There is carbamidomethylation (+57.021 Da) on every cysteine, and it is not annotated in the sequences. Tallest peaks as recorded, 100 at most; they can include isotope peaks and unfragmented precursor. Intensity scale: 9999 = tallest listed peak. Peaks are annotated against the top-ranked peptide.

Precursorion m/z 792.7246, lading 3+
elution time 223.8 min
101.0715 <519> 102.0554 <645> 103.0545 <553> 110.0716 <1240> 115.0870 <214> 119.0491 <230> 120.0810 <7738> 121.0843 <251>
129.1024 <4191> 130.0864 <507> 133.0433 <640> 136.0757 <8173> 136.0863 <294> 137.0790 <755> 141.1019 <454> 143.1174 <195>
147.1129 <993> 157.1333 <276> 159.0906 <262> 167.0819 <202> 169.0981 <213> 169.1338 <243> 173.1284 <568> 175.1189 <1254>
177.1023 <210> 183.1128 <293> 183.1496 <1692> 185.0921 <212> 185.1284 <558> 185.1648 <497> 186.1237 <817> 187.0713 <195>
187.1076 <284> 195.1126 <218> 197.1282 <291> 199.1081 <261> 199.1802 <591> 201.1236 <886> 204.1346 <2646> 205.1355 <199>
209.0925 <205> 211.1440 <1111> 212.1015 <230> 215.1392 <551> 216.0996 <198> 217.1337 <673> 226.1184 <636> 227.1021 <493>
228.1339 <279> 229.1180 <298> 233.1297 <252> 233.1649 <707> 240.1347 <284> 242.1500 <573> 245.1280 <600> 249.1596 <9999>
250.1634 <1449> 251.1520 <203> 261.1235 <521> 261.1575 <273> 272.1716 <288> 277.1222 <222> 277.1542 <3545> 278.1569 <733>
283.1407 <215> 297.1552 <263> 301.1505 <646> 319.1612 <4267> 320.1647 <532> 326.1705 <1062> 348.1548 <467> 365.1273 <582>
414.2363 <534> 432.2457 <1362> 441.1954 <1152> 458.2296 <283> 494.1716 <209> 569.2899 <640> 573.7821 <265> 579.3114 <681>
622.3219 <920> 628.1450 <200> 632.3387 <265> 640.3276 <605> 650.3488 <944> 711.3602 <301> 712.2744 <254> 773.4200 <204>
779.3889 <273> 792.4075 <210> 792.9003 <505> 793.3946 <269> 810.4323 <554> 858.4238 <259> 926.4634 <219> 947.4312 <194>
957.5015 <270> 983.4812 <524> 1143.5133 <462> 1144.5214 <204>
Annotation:
- 249.1596: a2
- 136.0757: immonium Y
- 120.0810: immonium F
- 319.1612: y3
- 129.1024: y1-H2O
- 277.1542: b2
- 204.1346: y2
- 183.1496: int(PL-CO)
- 250.1634: a2 isotope
- 432.2457: y4
- 441.1954: int(PLDD)
- 211.1440: int(PL)
- 326.1705: int(PLD)
- 147.1129: y1
- 650.3488: y6
- 201.1236: int(LD-CO)
- 186.1237: y2-H2O
- 137.0790: immonium Y isotope
- 278.1569: b2 isotope
- 233.1649: int(IF-CO)
- 579.3114: y5
- 217.1337: int(FP-CO)
- 301.1505: y3-H2O
- 102.0554: immonium E
- 133.0433: immonium C(cam)
- 569.2899: int(PLDDK)
- 640.3276: int(PLDDKA)
- 245.1280: int(FP)
- 365.1273: int(CGF)
- 242.1500: int(AAV)
- 414.2363: y4-H2O
- 320.1647: y3 isotope
- 983.4812: y9
- 130.0864: y1-NH3
- 348.1548: int(FEA)
- 1143.5133: y10
- 229.1180: int(LD)
- 187.1076: y2-NH3
- 261.1575: int(IF)
- 779.3889: y7
- 121.0843: immonium F isotope
- 926.4634: y8
- 494.1716: int(CGFE)
- 1144.5214: y10 isotope
- 205.1355: y2 isotope
Ranking: {"YIFPLDDKAAVCGFEAFIN[Deamidated]GK": "confident"}
Modified residues: deamidation on N19
Molecular formula: C111H162N24O32S
Mass error: +0.5 ppm
Intensity explained: 77%
Bonds covered: 11 of 20
Protein: Protein mono-ADP-ribosyltransferase PARP4 (PARP4, Q9UKK3)
Residues: 657-677
Taxon: Homo sapiens
Observed mass: 2375.152 Da
Order taken from the database: Y1-I2, F3-V11

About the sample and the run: Sampled organism(s): Homo sapiens. Experimental condition: material: primary fibroblasts; treatment: untreated control; extract: nuclear protein fraction; method: LC-MS/MS Q Exactive, data-dependent, label-free. The enzyme used for digestion was trypsin. For these spectra the fragmentation method was HCD.